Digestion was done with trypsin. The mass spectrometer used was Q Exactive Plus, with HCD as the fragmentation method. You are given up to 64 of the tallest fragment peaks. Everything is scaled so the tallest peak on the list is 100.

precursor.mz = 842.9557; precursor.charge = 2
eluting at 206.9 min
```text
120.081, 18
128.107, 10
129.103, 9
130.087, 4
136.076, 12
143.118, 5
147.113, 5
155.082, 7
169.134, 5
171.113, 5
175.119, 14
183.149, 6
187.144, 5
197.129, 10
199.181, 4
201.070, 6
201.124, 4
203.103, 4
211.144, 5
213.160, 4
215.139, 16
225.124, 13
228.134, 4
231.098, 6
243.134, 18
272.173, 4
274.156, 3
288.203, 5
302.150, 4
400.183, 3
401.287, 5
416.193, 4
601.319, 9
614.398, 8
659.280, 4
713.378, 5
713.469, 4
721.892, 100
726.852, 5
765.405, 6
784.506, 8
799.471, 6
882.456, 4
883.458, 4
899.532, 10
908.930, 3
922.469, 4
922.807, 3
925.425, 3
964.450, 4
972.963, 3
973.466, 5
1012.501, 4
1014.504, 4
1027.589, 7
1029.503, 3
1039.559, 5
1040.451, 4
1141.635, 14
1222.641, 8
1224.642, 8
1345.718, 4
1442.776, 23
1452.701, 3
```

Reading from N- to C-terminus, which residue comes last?
R, arginine.

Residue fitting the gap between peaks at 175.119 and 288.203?
Subtraction gives 113.084, which matches the residue mass of leucine or isoleucine (L/I) (113.084).

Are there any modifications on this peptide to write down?
Yes, the following: acetylation on the N-terminus.

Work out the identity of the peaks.
y1 175.119, y2 288.203, y3 401.287, y5 614.398, y6 713.469, y7 784.506, y8 899.532, y9 1027.589, y10 1141.635, y12 1345.718, y13 1442.776, y13^2 721.892, y14^2 765.405, b2 243.134, y13-17^2 713.378, b2-18 225.124, a1 128.107, a2 215.139, int(AV-28) 143.118, int(PG) 155.082, int(AV) 171.113, int(VI) 213.160, int(PGF) 302.150, int(DAVN) 400.183, int(PGFN) 416.193, int(PGFNQD) 659.280, immonium F 120.081

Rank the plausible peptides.
(+42.01)-LSPGFNQDAVNVILR
Probability correct: 0.85

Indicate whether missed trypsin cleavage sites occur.
No site was missed.

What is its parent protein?
Leucine-rich PPR motif-containing protein, mitochondrial (bsf, Q9VJ86), residues 308 to 322.

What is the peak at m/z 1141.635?
The ion at m/z 1141.635 is y10, corresponding to the last 10 residues (NQDAVNVILR), charge 1+.